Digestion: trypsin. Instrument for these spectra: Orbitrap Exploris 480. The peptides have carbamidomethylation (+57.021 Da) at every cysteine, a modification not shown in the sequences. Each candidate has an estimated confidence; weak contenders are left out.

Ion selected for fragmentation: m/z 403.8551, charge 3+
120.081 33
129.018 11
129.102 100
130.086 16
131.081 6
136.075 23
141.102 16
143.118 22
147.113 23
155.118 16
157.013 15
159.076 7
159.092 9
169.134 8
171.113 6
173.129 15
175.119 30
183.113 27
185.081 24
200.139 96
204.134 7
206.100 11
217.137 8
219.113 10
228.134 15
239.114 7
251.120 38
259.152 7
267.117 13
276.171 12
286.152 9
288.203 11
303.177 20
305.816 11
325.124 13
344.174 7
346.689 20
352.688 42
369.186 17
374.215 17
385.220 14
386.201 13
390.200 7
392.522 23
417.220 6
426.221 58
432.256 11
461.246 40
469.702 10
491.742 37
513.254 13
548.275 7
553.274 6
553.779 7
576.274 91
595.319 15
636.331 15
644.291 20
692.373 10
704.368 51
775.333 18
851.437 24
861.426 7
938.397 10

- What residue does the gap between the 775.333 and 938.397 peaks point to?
  Taking the difference yields 163.064, in agreement with tyrosine (Y), residue mass 163.063.

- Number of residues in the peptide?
  The peptide is 10 residues long.

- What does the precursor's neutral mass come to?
  The calculation (m/z − 1.00728) × 3 returns 1208.543 Da.

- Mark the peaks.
  y1 175.119
y3 426.221
y4 513.254
y5 644.291
y6 775.333
y7 938.397
y7^2+ 469.702
b2 159.076
a2 131.081
imm(Y) 136.075

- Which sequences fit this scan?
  {"ASIYMMSHNR": "high, 99%"}
Likely also present: NLMFKDSAQR, charge 3, m/z 403.87; its peaks: b2 228.134, y2 303.177, y3 374.215, y4 461.246, y5 576.274, y6 704.368, y7 851.437